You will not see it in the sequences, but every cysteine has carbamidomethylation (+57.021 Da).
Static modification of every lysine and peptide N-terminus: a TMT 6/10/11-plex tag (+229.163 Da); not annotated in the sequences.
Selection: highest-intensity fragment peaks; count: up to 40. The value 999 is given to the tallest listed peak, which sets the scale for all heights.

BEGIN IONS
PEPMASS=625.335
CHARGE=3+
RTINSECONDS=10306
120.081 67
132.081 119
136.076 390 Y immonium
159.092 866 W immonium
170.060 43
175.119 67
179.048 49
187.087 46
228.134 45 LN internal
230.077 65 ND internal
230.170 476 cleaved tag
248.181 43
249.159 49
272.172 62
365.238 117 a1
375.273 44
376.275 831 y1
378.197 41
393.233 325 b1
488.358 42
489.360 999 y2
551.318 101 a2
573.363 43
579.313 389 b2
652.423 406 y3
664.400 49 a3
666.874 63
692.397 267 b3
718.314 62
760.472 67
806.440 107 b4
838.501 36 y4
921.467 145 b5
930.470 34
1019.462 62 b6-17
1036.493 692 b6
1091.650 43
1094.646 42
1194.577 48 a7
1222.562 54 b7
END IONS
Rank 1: YWLNDDWYLK [0.99]
PTMs: only the fixed ones; Formula: C86[13C]8H130N16[15N]2O22; Matched intensity: 86%; Backbone bonds with an ion: 9 of 9; Species: Homo sapiens; Precursor neutral mass: 1872.983 Da

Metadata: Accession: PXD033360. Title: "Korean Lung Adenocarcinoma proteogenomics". This sample is of Homo sapiens origin. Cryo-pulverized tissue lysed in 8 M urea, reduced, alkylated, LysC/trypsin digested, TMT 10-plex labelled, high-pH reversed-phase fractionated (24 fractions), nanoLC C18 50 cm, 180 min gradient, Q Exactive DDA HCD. Experimental condition: material: lung tissue; clinical group: never-smoker lung adenocarcinoma without EGFR or ALK alteration; extract: tryptic peptides, high-pH reversed-phase fraction, global proteome; fraction: 16. Digestion: trypsin. The measurements used Q Exactive as the mass spectrometer and HCD for fragmentation.